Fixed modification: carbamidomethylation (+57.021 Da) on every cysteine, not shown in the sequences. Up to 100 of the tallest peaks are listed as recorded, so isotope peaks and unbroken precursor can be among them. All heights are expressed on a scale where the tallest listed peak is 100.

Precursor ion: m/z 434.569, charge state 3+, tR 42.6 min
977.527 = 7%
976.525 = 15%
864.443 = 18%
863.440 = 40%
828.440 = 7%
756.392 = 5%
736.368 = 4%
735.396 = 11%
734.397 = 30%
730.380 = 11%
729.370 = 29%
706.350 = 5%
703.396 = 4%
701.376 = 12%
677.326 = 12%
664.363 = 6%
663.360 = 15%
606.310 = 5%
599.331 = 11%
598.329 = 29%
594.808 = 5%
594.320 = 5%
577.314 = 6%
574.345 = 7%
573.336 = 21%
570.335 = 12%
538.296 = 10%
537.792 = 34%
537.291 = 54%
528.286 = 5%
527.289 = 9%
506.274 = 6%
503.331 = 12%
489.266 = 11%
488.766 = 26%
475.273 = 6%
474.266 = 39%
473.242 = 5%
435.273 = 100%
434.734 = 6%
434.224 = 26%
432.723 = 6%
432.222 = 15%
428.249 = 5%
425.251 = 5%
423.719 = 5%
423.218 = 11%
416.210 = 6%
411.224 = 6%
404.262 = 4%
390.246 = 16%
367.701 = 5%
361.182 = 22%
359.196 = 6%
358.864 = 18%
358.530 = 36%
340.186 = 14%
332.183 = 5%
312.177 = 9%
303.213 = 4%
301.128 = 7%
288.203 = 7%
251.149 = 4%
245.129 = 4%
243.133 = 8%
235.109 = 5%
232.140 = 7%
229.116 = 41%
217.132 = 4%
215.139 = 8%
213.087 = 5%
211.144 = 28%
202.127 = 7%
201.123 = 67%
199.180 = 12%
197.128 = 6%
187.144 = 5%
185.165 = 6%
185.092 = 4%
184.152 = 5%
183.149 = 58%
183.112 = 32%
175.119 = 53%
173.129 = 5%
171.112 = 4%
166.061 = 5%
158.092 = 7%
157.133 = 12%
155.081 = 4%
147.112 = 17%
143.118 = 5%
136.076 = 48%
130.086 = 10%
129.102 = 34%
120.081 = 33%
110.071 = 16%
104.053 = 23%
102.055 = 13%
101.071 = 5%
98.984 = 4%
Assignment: LDPLEACISRK
Assignment confidence: almost certain
Modifications: only the fixed ones; Calculated mass: 1300.6809 Da; Intensity explained: 42%; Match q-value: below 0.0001; Protein's organism: Nasonia vitripennis
Peak assignments:
ion	m/z
y1	147.112
y2	303.213
y3	390.246
y4	503.331
y5	663.360
y5++	332.183
y6	734.397
y6++	367.701
y7	863.440
y7++	432.222
y8	976.525
y8++	488.766
y9++	537.291
y9+++	358.530
y10++	594.808
b2	229.116
y1-H2O	129.102
y1-NH3	130.086
y7-H2O++	423.218
y9-H2O++	528.286
a2	201.123
internal-PLE	340.186
internal-PLEA	411.224
Imm-E	102.055
a2 isotope	202.127
y9+++ isotope	358.864
y9+++ 2nd isotope	359.196
y7-H2O++ isotope	423.719
y7++ isotope	432.723
y8++ isotope	489.266
y9++ isotope	537.792
y9++ 2nd isotope	538.296
y5 isotope	664.363
y6 isotope	735.396
y7 isotope	864.443
y8 isotope	977.527

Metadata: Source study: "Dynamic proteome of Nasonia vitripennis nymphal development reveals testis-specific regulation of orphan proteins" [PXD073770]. Organism of origin: Nasonia vitripennis. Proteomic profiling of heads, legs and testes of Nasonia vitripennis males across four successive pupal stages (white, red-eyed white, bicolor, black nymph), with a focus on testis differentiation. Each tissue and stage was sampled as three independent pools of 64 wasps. The protein sample was treated with trypsin for digestion. Mass spectrometer: Q Exactive HF.